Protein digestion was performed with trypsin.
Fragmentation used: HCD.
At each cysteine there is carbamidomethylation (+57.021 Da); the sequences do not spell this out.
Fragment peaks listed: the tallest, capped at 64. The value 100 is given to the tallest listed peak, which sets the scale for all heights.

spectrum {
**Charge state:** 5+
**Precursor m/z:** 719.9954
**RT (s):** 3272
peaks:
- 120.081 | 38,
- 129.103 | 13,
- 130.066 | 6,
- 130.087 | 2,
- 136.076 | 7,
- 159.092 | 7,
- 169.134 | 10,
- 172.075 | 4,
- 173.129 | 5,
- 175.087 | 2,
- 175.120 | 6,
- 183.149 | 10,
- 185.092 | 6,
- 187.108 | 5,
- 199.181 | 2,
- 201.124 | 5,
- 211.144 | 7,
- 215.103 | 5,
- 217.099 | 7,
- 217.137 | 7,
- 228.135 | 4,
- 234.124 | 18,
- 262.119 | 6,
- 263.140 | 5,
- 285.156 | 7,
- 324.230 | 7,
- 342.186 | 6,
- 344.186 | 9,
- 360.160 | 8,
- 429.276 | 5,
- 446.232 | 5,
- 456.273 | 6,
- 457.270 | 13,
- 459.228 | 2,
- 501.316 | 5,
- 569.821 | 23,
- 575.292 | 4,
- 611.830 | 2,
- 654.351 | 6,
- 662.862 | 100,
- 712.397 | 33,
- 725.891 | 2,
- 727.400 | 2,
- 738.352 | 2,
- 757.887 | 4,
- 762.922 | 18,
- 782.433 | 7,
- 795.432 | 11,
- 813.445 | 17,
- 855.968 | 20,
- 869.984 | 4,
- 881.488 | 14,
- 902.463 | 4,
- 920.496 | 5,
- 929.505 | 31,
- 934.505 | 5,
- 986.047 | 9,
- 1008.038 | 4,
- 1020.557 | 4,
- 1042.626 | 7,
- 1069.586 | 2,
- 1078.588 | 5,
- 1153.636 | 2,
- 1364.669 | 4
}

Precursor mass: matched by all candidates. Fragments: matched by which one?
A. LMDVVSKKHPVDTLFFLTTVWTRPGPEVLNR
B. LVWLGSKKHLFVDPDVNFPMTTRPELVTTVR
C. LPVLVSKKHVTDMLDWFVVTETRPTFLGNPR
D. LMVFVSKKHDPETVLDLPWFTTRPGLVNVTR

A, sequence LMDVVSKKHPVDTLFFLTTVWTRPGPEVLNR.

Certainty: 99%
Peak annotations: 175.120 -> y(1)+ | 501.316 -> y(4)+ | 881.488 -> y(8)+ | 569.821 -> y(10)++ | 662.862 -> y(11)++ | 712.397 -> y(12)++ | 762.922 -> y(13)++ | 813.445 -> y(14)++ | 869.984 -> y(15)++ | 360.160 -> b(3)+ | 459.228 -> b(4)+ | 725.891 -> b(13)++ | 782.433 -> b(14)++ | 855.968 -> b(15)++ | 929.505 -> b(16)++ | 986.047 -> b(17)++ | 654.351 -> y(11)-NH3++ | 920.496 -> b(16)-H2O++ | 1078.588 -> b(19)-NH3++ | 217.137 -> a(2)+ | 173.129 -> int TV-CO | 187.108 -> int VS | 201.124 -> int TV | 215.103 -> int DV | 228.135 -> int LN | 120.081 -> imm(F) | 159.092 -> imm(W)